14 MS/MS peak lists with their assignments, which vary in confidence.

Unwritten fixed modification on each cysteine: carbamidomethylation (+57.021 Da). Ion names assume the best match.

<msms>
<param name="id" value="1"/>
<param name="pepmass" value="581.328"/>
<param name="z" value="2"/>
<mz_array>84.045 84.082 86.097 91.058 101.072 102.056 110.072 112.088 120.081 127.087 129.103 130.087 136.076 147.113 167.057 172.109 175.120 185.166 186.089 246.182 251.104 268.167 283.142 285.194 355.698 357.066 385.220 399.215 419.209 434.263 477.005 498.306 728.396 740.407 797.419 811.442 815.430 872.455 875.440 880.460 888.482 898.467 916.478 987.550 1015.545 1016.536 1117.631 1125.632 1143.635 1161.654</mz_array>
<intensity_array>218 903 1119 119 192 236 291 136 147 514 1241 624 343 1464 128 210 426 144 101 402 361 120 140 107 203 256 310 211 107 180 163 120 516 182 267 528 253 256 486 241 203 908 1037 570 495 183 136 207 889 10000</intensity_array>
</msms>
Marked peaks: 1161.654 -> prec; 147.113 -> y1; 129.103 -> y1-H2O; 86.097 -> imm. L/I; 916.478 -> b8; 898.467 -> b8-H2O; 84.082 -> imm. K-NH3; 130.087 -> y1-NH3; 987.550 -> a9; 728.396 -> b6; 1015.545 -> b9; 875.440 -> y8-NH3; 246.182 -> y2; 385.220 -> b3; 797.419 -> b7-H2O; 815.430 -> b7; 102.056 -> imm. E; 84.045 -> imm. E-H2O; 399.215 -> b7-H2O 2+; 888.482 -> a8; 355.698 -> b6-H2O 2+; 434.263 -> y4; 112.088 -> imm. R-NH3; 498.306 -> b4
Sequence: RLDITESTVK [99%]

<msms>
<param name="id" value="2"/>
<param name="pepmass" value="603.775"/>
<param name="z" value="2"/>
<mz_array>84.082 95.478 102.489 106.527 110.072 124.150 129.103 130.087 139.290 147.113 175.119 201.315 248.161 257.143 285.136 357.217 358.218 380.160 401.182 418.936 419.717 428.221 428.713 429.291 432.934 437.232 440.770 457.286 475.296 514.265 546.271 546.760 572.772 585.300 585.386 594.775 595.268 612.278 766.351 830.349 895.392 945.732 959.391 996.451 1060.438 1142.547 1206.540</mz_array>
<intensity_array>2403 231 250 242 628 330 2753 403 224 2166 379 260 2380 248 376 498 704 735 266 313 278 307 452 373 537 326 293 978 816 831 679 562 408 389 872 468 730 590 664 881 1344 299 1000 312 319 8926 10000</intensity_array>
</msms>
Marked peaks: 1206.540 -> prec; 129.103 -> y1-H2O; 84.082 -> imm. K-NH3; 248.161 -> y2; 147.113 -> y1; 895.392 -> b8-CH4SO; 959.391 -> b8; 830.349 -> b7; 380.160 -> b6 2+; 766.351 -> b7-CH4SO; 612.278 -> b5; 594.775 -> prec-H2O 2+; 130.087 -> y1-NH3; 1060.438 -> b9; 401.182 -> b3
Sequence: DREPNM[Oxidation]AETK [99%]

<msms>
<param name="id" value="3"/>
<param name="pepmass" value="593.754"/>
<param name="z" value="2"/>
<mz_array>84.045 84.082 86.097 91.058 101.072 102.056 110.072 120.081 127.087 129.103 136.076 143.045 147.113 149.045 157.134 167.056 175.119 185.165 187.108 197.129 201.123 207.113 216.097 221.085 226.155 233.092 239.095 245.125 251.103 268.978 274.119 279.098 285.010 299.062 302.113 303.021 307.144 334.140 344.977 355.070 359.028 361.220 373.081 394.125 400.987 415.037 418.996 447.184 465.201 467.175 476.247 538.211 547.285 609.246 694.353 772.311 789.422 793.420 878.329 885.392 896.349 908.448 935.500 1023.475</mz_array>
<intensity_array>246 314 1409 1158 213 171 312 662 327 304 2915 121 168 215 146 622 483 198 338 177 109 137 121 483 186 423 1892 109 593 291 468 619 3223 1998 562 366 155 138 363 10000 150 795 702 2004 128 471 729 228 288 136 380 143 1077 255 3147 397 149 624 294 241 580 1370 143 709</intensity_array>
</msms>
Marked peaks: 136.076 -> imm. Y; 86.097 -> imm. L/I; 302.113 -> b2; 274.119 -> a2; 772.311 -> y6; 84.082 -> imm. K-NH3; 129.103 -> y1-H2O; 609.246 -> y5; 885.392 -> y7; 147.113 -> y1; 307.144 -> y2; 538.211 -> y4; 467.175 -> y3
Sequence: DWLYAACCK [90%]

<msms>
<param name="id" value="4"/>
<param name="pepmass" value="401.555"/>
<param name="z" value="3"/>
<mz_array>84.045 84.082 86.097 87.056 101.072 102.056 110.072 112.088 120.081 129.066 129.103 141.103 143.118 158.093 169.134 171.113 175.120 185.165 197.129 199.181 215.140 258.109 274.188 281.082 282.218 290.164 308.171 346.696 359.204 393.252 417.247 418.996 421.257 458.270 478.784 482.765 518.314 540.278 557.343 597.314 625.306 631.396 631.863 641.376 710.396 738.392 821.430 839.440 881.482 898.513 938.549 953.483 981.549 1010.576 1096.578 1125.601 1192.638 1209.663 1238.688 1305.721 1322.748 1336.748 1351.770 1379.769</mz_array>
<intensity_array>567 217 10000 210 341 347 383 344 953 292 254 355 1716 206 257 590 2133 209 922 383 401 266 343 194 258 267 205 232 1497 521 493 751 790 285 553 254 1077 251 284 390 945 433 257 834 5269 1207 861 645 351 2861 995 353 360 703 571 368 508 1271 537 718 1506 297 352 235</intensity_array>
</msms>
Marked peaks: 86.097 -> imm. L/I; 175.120 -> y1; 359.204 -> y3; 120.081 -> imm. F; 84.045 -> imm. E-H2O; 102.056 -> imm. E; 112.088 -> imm. R-NH3; 101.072 -> a2; 129.066 -> b2; 458.270 -> y4; 557.343 -> y5; 258.109 -> b3; 158.093 -> y1-NH3
Sequence: AGEIFQVVPSR [99%]

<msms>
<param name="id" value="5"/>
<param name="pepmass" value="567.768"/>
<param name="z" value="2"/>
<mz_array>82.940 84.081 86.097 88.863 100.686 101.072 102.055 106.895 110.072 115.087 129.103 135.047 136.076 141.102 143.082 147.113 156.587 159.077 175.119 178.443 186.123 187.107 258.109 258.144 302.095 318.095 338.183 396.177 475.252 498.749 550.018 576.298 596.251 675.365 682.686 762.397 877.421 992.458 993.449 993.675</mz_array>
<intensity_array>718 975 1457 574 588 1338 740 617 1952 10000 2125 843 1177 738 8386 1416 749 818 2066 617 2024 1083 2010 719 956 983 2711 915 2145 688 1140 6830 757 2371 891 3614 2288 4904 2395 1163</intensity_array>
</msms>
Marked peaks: 115.087 -> a2; 143.082 -> b2; 576.298 -> y5; 992.458 -> y9; 762.397 -> y7; 338.183 -> y6 2+; 675.365 -> y6; 877.421 -> y8; 475.252 -> y4; 129.103 -> y1-H2O; 258.109 -> b3; 147.113 -> y1; 101.072 -> imm. Q; 187.107 -> int(SV); 318.095 -> int(DDS); 84.081 -> imm. K-NH3; 302.095 -> int(ADD); 102.055 -> imm. E; 258.144 -> y2-H2O
Sequence: AADDSVTAQEK [99%]

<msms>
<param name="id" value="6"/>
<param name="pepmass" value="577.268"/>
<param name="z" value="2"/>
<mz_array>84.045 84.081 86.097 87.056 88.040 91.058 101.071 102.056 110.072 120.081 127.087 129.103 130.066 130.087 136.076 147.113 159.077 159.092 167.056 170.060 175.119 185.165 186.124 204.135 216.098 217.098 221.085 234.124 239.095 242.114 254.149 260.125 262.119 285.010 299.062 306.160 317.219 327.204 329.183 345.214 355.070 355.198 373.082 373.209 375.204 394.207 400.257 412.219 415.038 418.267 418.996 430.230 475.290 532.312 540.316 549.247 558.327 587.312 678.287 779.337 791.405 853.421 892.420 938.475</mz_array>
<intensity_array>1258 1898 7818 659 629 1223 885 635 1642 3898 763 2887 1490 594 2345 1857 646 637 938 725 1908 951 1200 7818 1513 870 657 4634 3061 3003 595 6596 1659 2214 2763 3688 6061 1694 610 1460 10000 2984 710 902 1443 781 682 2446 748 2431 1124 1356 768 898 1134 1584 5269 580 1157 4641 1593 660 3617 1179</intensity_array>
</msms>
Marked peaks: 86.097 -> imm. L/I; 779.337 -> y7; 234.124 -> a2; 120.081 -> imm. F; 306.160 -> y2; 892.420 -> y8; 175.119 -> y1; 262.119 -> b2; 549.247 -> y5; 375.204 -> b3; 84.045 -> imm. E-H2O; 678.287 -> y6; 87.056 -> a1; 102.056 -> imm. E; 88.040 -> imm. D
Sequence: NFLTEAGDMR [99%]

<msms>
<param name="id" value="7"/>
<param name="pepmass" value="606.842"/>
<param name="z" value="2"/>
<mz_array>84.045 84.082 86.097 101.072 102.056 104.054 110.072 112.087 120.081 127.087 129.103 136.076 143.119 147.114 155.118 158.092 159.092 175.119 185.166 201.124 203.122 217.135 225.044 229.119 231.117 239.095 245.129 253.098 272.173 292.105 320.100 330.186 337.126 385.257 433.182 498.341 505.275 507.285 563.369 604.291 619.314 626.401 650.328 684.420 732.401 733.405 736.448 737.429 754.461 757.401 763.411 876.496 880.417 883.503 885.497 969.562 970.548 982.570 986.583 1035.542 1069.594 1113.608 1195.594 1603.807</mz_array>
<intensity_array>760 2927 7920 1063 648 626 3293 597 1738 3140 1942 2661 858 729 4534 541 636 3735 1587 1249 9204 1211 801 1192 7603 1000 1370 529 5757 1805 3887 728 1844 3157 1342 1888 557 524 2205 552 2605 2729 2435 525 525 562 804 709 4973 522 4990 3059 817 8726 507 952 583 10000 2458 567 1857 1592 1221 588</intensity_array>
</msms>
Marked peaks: 982.570 -> y8; 203.122 -> a2; 883.503 -> y7; 86.097 -> imm. L/I; 231.117 -> b2; 272.173 -> y2; 754.461 -> y6; 175.119 -> y1; 385.257 -> y3; 626.401 -> y5; 498.341 -> y4; 1113.608 -> y9; 201.124 -> int(VE-CO); 229.119 -> int(VE); 101.072 -> imm. Q; 84.045 -> imm. E-H2O; 330.186 -> b3; 737.429 -> y6-NH3; 102.056 -> imm. E; 104.054 -> imm. M; 112.087 -> imm. R-NH3; 158.092 -> y1-NH3
Sequence: VMVEQQILPR [99%]

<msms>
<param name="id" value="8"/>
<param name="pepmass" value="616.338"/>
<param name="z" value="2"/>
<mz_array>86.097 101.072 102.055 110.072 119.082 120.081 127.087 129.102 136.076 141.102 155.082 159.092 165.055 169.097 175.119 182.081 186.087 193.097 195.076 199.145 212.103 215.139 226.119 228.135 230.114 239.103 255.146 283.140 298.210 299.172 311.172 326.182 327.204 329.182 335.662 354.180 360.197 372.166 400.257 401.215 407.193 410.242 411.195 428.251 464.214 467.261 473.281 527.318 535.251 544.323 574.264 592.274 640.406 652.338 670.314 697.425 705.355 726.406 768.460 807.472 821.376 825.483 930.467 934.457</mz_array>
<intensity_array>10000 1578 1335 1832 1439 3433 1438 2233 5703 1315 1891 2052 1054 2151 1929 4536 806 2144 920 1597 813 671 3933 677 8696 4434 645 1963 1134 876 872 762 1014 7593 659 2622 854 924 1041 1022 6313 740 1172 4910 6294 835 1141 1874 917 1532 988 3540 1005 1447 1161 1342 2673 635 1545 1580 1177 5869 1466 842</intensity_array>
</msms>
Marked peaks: 86.097 -> imm. L/I; 592.274 -> y5; 705.355 -> y6; 129.102 -> y1-H2O; 527.318 -> b5; 101.072 -> imm. Q; 697.425 -> b7; 640.406 -> b6; 574.264 -> y5-H2O; 535.251 -> y4
Sequence: LQAITLGDICK [80%]

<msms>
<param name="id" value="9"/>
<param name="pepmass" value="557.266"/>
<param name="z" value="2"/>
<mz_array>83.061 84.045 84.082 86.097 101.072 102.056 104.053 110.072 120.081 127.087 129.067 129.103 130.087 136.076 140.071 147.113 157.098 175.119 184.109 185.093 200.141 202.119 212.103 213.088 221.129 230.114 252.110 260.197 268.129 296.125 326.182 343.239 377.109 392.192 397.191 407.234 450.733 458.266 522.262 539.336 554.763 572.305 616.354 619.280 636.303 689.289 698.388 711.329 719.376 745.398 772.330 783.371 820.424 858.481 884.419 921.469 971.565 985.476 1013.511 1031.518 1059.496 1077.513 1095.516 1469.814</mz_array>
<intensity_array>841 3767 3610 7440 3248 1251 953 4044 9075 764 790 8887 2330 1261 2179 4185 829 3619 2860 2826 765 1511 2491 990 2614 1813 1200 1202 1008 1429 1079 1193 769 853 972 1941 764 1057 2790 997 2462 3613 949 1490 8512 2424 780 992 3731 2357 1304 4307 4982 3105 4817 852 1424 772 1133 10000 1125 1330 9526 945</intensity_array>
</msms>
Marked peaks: 120.081 -> imm. F; 129.103 -> y1-H2O; 636.303 -> y5; 86.097 -> imm. L/I; 820.424 -> y7-CH4SO; 884.419 -> y7; 783.371 -> y6; 147.113 -> y1; 84.045 -> imm. Q-NH3; 719.376 -> y6-CH4SO; 572.305 -> y5-CH4SO; 84.082 -> imm. K-NH3; 101.072 -> a1; 522.262 -> y4; 212.103 -> b2-H2O; 689.289 -> b6-H2O; 130.087 -> y1-NH3; 407.234 -> y3; 230.114 -> b2; 202.119 -> a2; 619.280 -> y5-NH3; 260.197 -> y2; 458.266 -> y4-CH4SO; 213.088 -> b2-NH3; 104.053 -> imm. M; 392.192 -> y6 2+; 921.469 -> y8-CH4SO; 985.476 -> y8
Sequence: QTTFNDM[Oxidation]IK [99%]

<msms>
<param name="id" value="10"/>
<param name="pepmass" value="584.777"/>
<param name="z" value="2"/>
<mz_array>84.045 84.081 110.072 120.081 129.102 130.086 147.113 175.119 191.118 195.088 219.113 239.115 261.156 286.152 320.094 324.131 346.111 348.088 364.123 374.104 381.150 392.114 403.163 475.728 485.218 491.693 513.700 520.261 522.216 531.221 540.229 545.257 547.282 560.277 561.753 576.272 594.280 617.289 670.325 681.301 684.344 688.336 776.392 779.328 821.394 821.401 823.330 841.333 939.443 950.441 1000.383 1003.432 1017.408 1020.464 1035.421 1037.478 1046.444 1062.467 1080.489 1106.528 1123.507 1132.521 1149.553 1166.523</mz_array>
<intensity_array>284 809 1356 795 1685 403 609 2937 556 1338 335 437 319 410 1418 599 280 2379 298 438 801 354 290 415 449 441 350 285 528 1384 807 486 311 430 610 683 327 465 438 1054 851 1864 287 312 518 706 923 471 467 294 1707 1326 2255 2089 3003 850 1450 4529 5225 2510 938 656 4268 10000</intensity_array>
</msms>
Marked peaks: 129.102 -> y1-H2O; 110.072 -> imm. H; 684.344 -> y6; 84.081 -> imm. K-NH3; 120.081 -> imm. F; 821.401 -> y7; 576.272 -> prec-NH3 2+; 147.113 -> y1; 191.118 -> a2; 485.218 -> b4; 475.728 -> y8 2+; 130.086 -> y1-NH3; 219.113 -> b2; 261.156 -> y2; 547.282 -> y5; 950.441 -> y8; 84.045 -> imm. E-H2O
Sequence: FAEHHQTGNK [90%]

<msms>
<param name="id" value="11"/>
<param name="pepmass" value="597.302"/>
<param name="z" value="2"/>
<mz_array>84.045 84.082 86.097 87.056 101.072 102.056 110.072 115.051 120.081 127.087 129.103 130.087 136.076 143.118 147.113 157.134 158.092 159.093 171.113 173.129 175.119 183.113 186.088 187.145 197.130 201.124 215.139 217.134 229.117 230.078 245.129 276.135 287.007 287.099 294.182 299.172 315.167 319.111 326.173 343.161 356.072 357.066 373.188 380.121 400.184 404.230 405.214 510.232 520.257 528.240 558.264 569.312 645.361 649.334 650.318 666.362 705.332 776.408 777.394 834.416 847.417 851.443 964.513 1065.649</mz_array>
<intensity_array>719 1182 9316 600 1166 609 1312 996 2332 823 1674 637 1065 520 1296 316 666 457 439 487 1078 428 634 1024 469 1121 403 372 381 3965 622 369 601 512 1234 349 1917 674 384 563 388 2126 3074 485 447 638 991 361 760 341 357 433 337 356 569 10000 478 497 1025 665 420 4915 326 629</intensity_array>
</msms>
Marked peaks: 666.362 -> y5; 86.097 -> imm. L/I; 851.443 -> y7; 230.078 -> b3; 373.188 -> int(QPF); 120.081 -> imm. F; 315.167 -> a4; 129.103 -> y1-H2O; 147.113 -> y1; 294.182 -> y2; 84.082 -> imm. K-NH3; 101.072 -> imm. Q; 201.124 -> int(DL-CO); 777.394 -> y6-NH3; 115.051 -> b2; 405.214 -> y3-NH3; 520.257 -> int(PFQF); 84.045 -> imm. Q-NH3; 158.092 -> int(GQ-CO); 834.416 -> y7-NH3; 404.230 -> y3-H2O; 130.087 -> y1-NH3; 186.088 -> int(GQ); 245.129 -> int(PF); 87.056 -> a2; 343.161 -> b4; 143.118 -> int(LG-CO); 400.184 -> b5; 171.113 -> int(LG); 569.312 -> y4; 229.117 -> int(DL); 217.134 -> int(PF-CO); 276.135 -> int(FQ); 510.232 -> b6-H2O; 649.334 -> y5-NH3; 299.172 -> int(LGQ); 528.240 -> b6
Sequence: GGDLGQPFQFK [99%]

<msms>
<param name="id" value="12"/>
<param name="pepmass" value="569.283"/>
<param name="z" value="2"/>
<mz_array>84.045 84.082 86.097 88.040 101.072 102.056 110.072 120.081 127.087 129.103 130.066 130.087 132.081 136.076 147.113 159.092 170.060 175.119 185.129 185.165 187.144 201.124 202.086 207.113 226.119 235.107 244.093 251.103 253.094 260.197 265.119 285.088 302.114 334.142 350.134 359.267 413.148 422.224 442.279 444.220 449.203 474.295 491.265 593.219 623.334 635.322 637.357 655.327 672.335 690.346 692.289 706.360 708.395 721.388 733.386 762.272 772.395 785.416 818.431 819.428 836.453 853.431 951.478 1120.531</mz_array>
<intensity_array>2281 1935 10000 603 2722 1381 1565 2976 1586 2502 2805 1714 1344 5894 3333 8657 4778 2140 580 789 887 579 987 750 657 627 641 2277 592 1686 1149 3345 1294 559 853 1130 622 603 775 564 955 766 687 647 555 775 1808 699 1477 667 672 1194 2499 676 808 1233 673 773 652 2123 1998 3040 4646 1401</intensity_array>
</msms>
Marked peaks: 86.097 -> imm. L/I; 159.092 -> imm. W; 136.076 -> imm. Y; 951.478 -> y8; 147.113 -> y1; 101.072 -> imm. Q; 129.103 -> y1-H2O; 708.395 -> y6; 84.045 -> imm. Q-NH3; 819.428 -> y7-NH3; 836.453 -> y7; 84.082 -> imm. K-NH3; 637.357 -> y5; 130.087 -> y1-NH3; 260.197 -> y2; 302.114 -> b2; 762.272 -> b6-NH3; 359.267 -> y3; 449.203 -> int(AYDV); 350.134 -> int(AYD); 474.295 -> y4; 207.113 -> int(AY-CO); 244.093 -> int(DQ); 235.107 -> int(AY); 413.148 -> b3-NH3; 88.040 -> imm. D
Sequence: WDQAYDVIK [99%]

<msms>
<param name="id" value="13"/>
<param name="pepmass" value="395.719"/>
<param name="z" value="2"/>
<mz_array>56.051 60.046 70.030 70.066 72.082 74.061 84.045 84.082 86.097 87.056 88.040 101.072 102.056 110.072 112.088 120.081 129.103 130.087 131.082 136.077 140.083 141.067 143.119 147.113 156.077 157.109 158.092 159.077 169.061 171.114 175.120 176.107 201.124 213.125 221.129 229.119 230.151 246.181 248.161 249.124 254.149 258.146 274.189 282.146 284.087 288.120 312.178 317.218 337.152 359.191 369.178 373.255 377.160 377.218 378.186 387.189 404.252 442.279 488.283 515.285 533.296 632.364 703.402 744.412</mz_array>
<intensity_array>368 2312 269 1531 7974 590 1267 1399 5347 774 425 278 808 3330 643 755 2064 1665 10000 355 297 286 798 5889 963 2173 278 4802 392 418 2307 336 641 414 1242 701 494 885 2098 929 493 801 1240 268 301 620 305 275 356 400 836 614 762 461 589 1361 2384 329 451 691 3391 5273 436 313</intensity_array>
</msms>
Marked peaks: 131.082 -> a2; 72.082 -> imm. V; 147.113 -> y1; 632.364 -> y6; 159.077 -> b2; 533.296 -> y5; 404.252 -> y4; 60.046 -> a1; 129.103 -> y1-H2O; 130.087 -> y1-NH3; 84.082 -> imm. K-NH3; 387.189 -> b4; 84.045 -> imm. E-H2O; 246.181 -> y2; 369.178 -> b4-H2O; 102.056 -> imm. E; 258.146 -> b3; 143.119 -> int(AV-CO); 229.119 -> int(VE); 515.285 -> y5-H2O; 201.124 -> int(VE-CO); 288.120 -> int(ESA); 230.151 -> a3; 703.402 -> y7; 171.114 -> int(AV); 359.191 -> a4; 141.067 -> b2-H2O; 317.218 -> y3
Sequence: SAVESAVK [99%]

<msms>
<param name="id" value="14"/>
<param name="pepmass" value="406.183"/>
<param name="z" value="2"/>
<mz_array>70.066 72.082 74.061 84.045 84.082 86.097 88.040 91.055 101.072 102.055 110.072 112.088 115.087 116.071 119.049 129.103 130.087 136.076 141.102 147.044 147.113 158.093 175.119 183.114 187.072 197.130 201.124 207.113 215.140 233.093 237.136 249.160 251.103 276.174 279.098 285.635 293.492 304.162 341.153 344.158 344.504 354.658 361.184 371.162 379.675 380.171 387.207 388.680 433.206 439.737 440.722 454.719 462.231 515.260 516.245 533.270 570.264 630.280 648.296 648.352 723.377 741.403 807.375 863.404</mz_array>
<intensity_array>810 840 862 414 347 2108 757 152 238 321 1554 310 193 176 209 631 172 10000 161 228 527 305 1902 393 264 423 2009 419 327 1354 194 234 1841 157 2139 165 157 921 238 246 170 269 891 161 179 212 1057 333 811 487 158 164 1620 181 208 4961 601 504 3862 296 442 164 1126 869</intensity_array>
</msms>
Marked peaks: 136.076 -> imm. Y; 533.270 -> y5; 648.296 -> y6; 279.098 -> b2; 175.119 -> y1; 251.103 -> a2; 462.231 -> y4; 304.162 -> y2; 361.184 -> y3; 74.061 -> imm. T; 88.040 -> imm. D; 630.280 -> y6-H2O; 84.045 -> imm. E-H2O; 102.055 -> imm. E; 112.088 -> imm. R-NH3; 158.093 -> y1-NH3; 187.072 -> int(DA); 344.158 -> y3-NH3; 516.245 -> y5-NH3; 515.260 -> y5-H2O
Sequence: YDATGER [99%]

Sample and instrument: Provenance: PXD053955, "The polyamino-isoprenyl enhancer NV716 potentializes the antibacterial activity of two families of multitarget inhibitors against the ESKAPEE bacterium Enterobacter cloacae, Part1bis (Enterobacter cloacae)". Species: Enterobacter cloacae. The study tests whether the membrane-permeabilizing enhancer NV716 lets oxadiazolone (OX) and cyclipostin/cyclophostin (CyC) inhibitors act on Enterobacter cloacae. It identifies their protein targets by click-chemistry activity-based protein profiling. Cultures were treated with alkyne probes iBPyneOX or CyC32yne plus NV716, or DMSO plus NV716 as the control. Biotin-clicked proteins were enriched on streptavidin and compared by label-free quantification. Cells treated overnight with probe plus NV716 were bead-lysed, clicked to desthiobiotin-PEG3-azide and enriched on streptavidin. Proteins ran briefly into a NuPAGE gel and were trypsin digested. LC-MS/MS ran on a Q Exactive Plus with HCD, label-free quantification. The enzyme used for digestion was trypsin. Acquisition instrument: Q Exactive Plus. Charge deconvolution was applied to those fragments whose charge was readable.